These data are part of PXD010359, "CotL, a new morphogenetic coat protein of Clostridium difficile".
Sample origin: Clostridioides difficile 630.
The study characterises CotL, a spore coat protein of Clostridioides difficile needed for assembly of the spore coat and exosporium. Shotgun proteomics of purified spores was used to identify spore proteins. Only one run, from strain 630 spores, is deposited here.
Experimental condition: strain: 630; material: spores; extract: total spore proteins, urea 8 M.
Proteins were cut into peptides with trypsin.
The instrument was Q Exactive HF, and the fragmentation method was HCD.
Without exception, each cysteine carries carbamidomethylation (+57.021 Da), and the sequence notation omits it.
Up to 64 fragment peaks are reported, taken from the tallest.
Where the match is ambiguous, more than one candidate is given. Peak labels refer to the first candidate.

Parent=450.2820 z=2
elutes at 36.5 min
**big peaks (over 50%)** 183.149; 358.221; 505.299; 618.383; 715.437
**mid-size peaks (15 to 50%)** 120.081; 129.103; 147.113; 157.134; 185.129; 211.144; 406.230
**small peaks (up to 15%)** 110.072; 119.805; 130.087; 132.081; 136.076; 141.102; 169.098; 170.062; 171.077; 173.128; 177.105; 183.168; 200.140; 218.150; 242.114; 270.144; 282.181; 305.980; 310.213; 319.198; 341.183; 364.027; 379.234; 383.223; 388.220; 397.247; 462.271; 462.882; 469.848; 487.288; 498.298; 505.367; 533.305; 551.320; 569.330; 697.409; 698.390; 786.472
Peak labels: {"y1": 147.113, "y2": 218.150, "y3": 319.198, "y4": 406.230, "y5": 505.299, "y6": 618.383, "y7": 715.437, "y7^2": 358.221, "y8": 786.472, "b2": 185.129, "b3": 282.181, "y1-H2O": 129.103, "y1-NH3": 130.087, "y2-H2O": 200.140, "y4-H2O": 388.220, "y5-H2O": 487.288, "a2": 157.134, "int. AP-CO": 141.102, "int. AP": 169.098, "int. PI-CO": 183.149, "int. PI": 211.144, "int. PIV": 310.213, "int. PIVS": 397.247, "int. PIVSTA": 569.330}
Best candidate: IAPIVSTAK
Confidence in the match: confident, 99%
Alternative assignments: -
Modified residues: none; Chemical formula: C41H74N10O12; Monoisotopic mass: 898.5488 Da; Mass error: +0.8 ppm; Matched intensity: 87%; Bond coverage: 8 of 8; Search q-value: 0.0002; Source protein: Probable nitronate monooxygenase (CD630_21200, Q185Q7); Position in protein: 130-138; Species: Clostridioides difficile; Measured neutral mass: 898.549 Da